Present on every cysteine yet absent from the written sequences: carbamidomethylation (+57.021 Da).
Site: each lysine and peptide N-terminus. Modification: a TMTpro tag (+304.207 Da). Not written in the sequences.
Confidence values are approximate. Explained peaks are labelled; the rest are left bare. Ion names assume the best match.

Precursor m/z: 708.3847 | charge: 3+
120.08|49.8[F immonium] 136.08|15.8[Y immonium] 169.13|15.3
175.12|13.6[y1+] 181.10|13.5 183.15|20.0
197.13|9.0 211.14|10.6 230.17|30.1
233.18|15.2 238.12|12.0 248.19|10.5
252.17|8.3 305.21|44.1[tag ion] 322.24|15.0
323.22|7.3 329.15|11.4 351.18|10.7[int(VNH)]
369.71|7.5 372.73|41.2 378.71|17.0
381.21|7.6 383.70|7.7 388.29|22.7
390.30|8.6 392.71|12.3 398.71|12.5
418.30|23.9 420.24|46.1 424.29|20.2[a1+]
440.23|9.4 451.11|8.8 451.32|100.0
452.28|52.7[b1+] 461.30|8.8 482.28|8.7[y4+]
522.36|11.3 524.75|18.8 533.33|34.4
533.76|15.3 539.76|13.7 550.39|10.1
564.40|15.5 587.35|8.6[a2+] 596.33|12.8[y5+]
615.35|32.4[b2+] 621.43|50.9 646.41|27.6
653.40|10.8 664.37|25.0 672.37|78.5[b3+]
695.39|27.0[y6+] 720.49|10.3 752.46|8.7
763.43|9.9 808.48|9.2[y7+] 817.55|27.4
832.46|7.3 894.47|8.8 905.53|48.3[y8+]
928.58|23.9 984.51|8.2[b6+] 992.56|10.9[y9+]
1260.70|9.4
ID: FYGPTNFSPIVNHVAR
Probability correct: 99%
Modified residues: only the fixed ones; Precursor error: +1.8 ppm; Matched intensity: 35%; Cleavages seen: 11 of 15; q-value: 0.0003; Observed mass: 2122.132 Da; Stretches of unproven order: P4-N6, H13-A15

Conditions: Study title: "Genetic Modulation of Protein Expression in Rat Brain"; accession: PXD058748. Source species: Rattus norvegicus. Conditions of this sample: material: whole brain. Digestion protease: trypsin. Spectra from Orbitrap Fusion, fragmentation method HCD.